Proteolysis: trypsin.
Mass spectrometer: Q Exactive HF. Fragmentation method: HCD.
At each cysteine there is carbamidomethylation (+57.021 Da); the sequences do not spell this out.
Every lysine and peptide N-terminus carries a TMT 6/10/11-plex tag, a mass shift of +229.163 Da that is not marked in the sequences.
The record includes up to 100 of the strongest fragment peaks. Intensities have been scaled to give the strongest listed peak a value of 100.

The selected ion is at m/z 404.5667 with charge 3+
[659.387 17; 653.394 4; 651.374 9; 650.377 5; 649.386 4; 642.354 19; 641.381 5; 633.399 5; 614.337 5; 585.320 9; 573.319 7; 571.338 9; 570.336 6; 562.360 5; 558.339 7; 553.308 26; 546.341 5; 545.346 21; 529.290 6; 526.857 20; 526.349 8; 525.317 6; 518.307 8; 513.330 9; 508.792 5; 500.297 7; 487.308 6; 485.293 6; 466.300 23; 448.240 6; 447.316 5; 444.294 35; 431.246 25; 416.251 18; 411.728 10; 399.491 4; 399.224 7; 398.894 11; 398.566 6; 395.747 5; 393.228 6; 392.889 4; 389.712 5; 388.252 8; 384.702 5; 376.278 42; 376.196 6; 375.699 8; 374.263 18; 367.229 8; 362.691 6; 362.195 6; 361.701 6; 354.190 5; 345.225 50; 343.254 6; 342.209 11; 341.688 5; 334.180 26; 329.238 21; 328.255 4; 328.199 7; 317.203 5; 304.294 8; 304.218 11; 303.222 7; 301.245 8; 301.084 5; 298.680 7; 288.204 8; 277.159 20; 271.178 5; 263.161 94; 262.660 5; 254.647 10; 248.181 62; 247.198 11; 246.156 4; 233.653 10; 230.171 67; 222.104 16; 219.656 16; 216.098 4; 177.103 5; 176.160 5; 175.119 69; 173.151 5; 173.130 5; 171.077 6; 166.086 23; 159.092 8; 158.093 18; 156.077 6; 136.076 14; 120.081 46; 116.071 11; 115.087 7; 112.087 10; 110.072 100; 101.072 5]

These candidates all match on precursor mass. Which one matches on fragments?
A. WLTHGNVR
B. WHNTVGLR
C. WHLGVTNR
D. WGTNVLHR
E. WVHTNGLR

Option: B; peptide: WHNTVGLR.

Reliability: firm
Interpreted peaks:
175.119,y1
288.204,y2
345.225,y3
444.294,y4
545.346,y5
659.387,y6
416.251,b1
553.308,b2
277.159,b2^2+
334.180,b3^2+
384.702,b4^2+
158.093,y1-17
271.178,y2-17
328.199,y3-17
641.381,y6-18
642.354,y6-17
375.699,b4-18^2+
388.252,a1
525.317,a2
398.566,precursor-18^3+
398.894,precursor-17^3+
110.072,imm H
112.087,imm R-17
159.092,imm W
230.171,tag ion